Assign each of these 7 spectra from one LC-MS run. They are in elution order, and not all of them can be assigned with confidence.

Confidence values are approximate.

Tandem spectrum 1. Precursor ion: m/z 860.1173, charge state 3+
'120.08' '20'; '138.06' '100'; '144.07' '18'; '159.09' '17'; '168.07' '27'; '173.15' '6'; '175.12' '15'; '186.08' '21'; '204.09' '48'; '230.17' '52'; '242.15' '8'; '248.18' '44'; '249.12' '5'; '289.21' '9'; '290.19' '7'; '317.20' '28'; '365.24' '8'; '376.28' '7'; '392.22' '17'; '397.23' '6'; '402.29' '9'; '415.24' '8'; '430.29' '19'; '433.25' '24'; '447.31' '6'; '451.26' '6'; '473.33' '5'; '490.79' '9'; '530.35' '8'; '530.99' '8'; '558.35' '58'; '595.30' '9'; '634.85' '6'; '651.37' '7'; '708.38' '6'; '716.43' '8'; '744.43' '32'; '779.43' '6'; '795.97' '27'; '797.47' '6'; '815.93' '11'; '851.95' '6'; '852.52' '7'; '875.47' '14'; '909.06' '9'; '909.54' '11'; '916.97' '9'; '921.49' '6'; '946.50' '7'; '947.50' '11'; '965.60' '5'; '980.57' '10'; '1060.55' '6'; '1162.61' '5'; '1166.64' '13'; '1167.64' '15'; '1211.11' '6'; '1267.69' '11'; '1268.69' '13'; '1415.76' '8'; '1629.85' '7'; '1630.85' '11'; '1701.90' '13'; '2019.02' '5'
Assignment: (tmt)-NNQNPWTFERIATANMLGIR picked at isotope +3 (unlikely); alternatively (tmt)-NN(deam)QNPWTFERIATANMLGIR picked at isotope +2 (unlikely); alternatively (tmt)-NNQN(deam)PWTFERIATANMLGIR picked at isotope +2 (unlikely); alternatively (tmt)-N(deam)NQNPWTFERIATANMLGIR picked at isotope +2 (unlikely)
Observed mass: 2577.330 Da (M+3 peak)
Interpreted peaks, assuming the first: 120.08 -> immonium F | 159.09 -> immonium W | 175.12 -> y1 | 230.17 -> intact tag | 875.47 -> y8 | 946.50 -> y9 | 947.50 -> y9 13C | 1629.85 -> b11 | 1630.85 -> b11 13C

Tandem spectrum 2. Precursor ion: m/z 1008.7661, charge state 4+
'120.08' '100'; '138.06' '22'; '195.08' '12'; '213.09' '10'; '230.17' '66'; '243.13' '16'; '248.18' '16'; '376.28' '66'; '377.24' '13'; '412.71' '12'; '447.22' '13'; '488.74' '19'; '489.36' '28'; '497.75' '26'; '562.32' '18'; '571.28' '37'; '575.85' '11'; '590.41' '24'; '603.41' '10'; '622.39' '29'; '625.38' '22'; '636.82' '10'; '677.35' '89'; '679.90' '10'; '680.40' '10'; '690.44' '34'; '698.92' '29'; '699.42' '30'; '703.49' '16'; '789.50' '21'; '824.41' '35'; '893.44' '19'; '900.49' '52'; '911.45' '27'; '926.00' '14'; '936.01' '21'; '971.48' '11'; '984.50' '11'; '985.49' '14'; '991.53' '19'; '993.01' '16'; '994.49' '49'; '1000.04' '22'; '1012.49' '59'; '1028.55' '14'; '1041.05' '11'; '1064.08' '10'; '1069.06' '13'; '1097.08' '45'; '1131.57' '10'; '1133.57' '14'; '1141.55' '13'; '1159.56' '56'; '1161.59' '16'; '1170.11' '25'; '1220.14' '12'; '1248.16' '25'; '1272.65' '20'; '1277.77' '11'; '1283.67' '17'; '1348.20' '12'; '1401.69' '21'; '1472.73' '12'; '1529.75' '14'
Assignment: (tmt)-FGQDFSTFLEAGVEM(ox)AGQAPSQEDRAQVVSNLK(tmt) picked at isotope +1 (confident)
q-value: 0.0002 | Observed mass: 4031.035 Da (M+1 peak)
Interpreted peaks: 120.08 -> immonium F | 230.17 -> intact tag | 243.13 -> internal LE | 376.28 -> y1 | 377.24 -> b1 | 489.36 -> y2 | 562.32 -> b3 | 603.41 -> y3 | 622.39 -> y9(2+) | 677.35 -> b4 | 679.90 -> y10(2+) | 680.40 -> y10(2+) 13C | 690.44 -> y4 | 789.50 -> y5 | 824.41 -> b5 | 893.44 -> b6-H2O | 900.49 -> y14(2+) | 911.45 -> b6 | 936.01 -> y15(2+) | 984.50 -> a7 | 991.53 -> y16-NH3(2+) | 994.49 -> b7-H2O | 1000.04 -> y16(2+) | 1012.49 -> b7 | 1028.55 -> y17(2+) | 1064.08 -> y18(2+) | 1131.57 -> a8 | 1141.55 -> b8-H2O | 1159.56 -> b8 | 1272.65 -> b9 | 1401.69 -> b10 | 1472.73 -> b11 | 1529.75 -> b12

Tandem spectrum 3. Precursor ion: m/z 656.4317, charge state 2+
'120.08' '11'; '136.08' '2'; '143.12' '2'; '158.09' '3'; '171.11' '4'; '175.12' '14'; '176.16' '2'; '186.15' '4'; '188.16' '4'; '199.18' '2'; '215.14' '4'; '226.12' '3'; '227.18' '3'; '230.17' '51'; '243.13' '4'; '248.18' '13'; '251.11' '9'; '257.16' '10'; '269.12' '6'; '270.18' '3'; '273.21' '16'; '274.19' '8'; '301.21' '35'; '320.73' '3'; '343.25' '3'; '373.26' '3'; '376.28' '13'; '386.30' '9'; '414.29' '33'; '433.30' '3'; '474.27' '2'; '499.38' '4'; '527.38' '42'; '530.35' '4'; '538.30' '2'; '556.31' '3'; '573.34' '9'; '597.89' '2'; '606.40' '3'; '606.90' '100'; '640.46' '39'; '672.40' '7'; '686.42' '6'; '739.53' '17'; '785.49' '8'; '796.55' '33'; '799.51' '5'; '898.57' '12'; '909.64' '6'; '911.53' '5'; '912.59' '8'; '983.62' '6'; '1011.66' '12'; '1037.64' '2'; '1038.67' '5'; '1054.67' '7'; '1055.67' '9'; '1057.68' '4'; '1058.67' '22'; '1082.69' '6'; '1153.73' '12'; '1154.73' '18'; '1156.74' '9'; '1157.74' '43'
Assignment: (tmt)-ALILVGLERV (confident)
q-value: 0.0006 | Observed mass: 1310.849 Da
Interpreted peaks: 143.12 -> internal GL-CO | 171.11 -> internal GL | 199.18 -> internal LI-CO | 215.14 -> internal LE-CO | 227.18 -> internal LI | 230.17 -> intact tag | 243.13 -> internal LE | 257.16 -> y2-NH3 | 270.18 -> internal LVG | 273.21 -> a1 | 274.19 -> y2 | 301.21 -> b1 | 386.30 -> a2 | 414.29 -> b2 | 499.38 -> a3 | 527.38 -> b3 | 556.31 -> y5-NH3 | 573.34 -> y5 | 597.89 -> b9(2+) | 640.46 -> b4 | 672.40 -> y6 | 739.53 -> b5 | 785.49 -> y7 | 796.55 -> b6 | 898.57 -> y8 | 909.64 -> b7 | 1011.66 -> y9 | 1038.67 -> b8

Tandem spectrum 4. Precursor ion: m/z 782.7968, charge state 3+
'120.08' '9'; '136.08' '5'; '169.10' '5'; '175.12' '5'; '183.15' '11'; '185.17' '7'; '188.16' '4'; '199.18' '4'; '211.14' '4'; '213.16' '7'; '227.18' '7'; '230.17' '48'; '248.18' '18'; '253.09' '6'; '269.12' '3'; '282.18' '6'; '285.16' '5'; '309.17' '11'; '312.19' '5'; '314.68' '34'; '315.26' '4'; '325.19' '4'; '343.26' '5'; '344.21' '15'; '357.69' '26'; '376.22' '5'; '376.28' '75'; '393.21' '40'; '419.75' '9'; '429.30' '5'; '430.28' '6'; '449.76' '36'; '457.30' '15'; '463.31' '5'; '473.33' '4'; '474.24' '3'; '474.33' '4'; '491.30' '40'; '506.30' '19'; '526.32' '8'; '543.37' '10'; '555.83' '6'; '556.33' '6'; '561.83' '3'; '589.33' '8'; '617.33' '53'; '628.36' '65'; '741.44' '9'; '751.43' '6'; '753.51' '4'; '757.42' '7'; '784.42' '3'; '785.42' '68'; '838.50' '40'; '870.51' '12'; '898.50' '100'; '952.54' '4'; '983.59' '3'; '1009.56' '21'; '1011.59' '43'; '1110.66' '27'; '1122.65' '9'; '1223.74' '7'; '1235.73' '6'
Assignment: (tmt)-NLC(cam)PALIVILGNPIHDK(tmt) picked at isotope +1 (confident)
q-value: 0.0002 | Observed mass: 2345.369 Da (M+1 peak)
Interpreted peaks: 169.10 -> internal PA | 183.15 -> internal PI-CO | 185.17 -> internal IV-CO | 199.18 -> internal LI-CO | 211.14 -> internal PI | 213.16 -> internal IV | 227.18 -> internal LI | 230.17 -> intact tag | 253.09 -> internal HD | 269.12 -> internal GNP | 282.18 -> internal PAL | 285.16 -> internal LGN | 314.68 -> y3(2+) | 325.19 -> internal NPI | 344.21 -> b1 | 376.28 -> y1 | 419.75 -> y5(2+) | 429.30 -> a2 | 457.30 -> b2 | 491.30 -> y2 | 561.83 -> y8(2+) | 589.33 -> a3 | 617.33 -> b3 | 628.36 -> y3 | 741.44 -> y4 | 757.42 -> a5 | 785.42 -> b5 | 838.50 -> y5 | 870.51 -> a6 | 898.50 -> b6 | 952.54 -> y6 | 983.59 -> a7 | 1009.56 -> y7 | 1011.59 -> b7 | 1110.66 -> b8 | 1122.65 -> y8 | 1223.74 -> b9 | 1235.73 -> y9

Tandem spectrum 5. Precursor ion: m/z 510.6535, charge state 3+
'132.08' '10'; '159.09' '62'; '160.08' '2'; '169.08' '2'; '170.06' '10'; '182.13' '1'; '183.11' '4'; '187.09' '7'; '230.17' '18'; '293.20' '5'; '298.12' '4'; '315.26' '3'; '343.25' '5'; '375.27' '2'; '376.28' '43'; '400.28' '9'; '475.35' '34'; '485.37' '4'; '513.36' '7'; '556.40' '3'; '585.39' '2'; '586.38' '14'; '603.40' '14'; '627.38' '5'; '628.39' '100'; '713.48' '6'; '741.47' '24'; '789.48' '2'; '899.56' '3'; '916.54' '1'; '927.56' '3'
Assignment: (tmt)-LGLDLWQVK(tmt) (confident)
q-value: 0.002 | Observed mass: 1528.939 Da
Interpreted peaks: 159.09 -> immonium W | 230.17 -> intact tag | 315.26 -> a1 | 343.25 -> b1 | 376.28 -> y1 | 400.28 -> b2 | 475.35 -> y2 | 485.37 -> a3 | 513.36 -> b3 | 585.39 -> y3-H2O | 586.38 -> y3-NH3 | 603.40 -> y3 | 628.39 -> b4 | 713.48 -> a5 | 741.47 -> b5 | 789.48 -> y4 | 899.56 -> a6 | 927.56 -> b6

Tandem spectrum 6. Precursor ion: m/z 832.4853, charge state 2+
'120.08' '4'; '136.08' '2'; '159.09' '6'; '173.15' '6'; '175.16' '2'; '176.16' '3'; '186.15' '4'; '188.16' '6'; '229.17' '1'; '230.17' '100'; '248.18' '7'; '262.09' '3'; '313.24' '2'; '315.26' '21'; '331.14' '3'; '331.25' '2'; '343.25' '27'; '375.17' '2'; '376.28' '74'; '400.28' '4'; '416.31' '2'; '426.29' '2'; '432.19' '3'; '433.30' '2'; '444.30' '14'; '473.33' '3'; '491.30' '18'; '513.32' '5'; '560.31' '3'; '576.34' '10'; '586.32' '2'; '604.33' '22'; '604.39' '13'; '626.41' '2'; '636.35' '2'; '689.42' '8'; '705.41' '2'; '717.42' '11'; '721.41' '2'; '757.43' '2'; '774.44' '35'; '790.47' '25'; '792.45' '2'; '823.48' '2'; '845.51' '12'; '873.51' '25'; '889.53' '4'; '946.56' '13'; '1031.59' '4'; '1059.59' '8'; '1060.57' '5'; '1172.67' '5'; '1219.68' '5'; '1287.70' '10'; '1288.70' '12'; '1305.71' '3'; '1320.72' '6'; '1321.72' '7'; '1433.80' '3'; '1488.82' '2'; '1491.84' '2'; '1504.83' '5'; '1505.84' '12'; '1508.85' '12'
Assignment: (tmt)-LTC(cam)LGVWLDK(tmt) picked at isotope +1 (confident)
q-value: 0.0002 | Observed mass: 1662.956 Da (M+1 peak)
Interpreted peaks: 159.09 -> immonium W | 230.17 -> intact tag | 262.09 -> internal TC(cam) | 315.26 -> a1 | 331.14 -> internal C(cam)LG | 343.25 -> b1 | 375.17 -> internal TC(cam)L | 376.28 -> y1 | 416.31 -> a2 | 426.29 -> b2-H2O | 432.19 -> internal TC(cam)LG | 444.30 -> b2 | 491.30 -> y2 | 576.34 -> a3 | 586.32 -> b3-H2O | 604.33 -> b3 | 604.39 -> y3 | 689.42 -> a4 | 717.42 -> b4 | 774.44 -> b5 | 790.47 -> y4 | 845.51 -> a6 | 873.51 -> b6 | 889.53 -> y5 | 946.56 -> y6 | 1031.59 -> a7 | 1059.59 -> b7 | 1172.67 -> b8 | 1219.68 -> y8 | 1287.70 -> b9 | 1288.70 -> b9 13C | 1320.72 -> y9 | 1321.72 -> y9 13C

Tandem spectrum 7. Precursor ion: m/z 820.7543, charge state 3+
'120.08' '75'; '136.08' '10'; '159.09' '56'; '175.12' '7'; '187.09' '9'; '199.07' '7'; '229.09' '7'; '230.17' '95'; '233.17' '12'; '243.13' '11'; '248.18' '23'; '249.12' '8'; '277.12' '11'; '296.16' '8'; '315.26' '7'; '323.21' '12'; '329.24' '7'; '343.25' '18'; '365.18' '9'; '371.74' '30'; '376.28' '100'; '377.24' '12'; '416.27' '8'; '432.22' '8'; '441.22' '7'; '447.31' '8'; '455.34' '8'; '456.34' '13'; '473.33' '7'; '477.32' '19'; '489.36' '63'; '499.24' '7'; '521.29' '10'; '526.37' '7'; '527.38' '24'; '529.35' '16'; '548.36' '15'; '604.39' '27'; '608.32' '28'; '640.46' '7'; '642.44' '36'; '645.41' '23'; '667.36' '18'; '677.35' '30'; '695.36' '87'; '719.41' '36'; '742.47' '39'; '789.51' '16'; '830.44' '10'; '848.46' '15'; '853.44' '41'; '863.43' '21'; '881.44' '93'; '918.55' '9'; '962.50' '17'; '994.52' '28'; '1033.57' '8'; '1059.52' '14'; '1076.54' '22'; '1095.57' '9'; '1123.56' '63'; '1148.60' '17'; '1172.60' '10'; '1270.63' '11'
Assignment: (tmt)-FSGSSWIEFLNNEDDLK(tmt) picked at isotope +1 (confident)
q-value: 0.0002 | Observed mass: 2459.241 Da (M+1 peak)
Interpreted peaks: 120.08 -> immonium F | 159.09 -> immonium W | 229.09 -> internal NN | 230.17 -> intact tag | 243.13 -> internal IE | 249.12 -> internal EF-CO | 277.12 -> internal EF | 376.28 -> y1 | 377.24 -> b1 | 489.36 -> y2 | 521.29 -> b3 | 604.39 -> y3 | 608.32 -> b4 | 667.36 -> a5 | 677.35 -> b5-H2O | 695.36 -> b5 | 719.41 -> y4 | 830.44 -> y5-H2O | 848.46 -> y5 | 853.44 -> a6 | 863.43 -> b6-H2O | 881.44 -> b6 | 962.50 -> y6 | 994.52 -> b7 | 1059.52 -> y7-NH3 | 1076.54 -> y7 | 1095.57 -> a8 | 1123.56 -> b8 | 1172.60 -> y8-NH3 | 1270.63 -> b9

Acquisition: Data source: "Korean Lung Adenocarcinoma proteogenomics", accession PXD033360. Sample organism: Homo sapiens. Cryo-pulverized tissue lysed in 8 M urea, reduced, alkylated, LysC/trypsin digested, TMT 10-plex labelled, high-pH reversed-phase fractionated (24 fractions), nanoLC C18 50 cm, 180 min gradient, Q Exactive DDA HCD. The sample: material: lung tissue; clinical group: never-smoker lung adenocarcinoma without EGFR or ALK alteration; extract: tryptic peptides, high-pH reversed-phase fraction, global proteome; fraction: 2. For digestion, trypsin was used. Fragmentation: HCD; instrument: Q Exactive.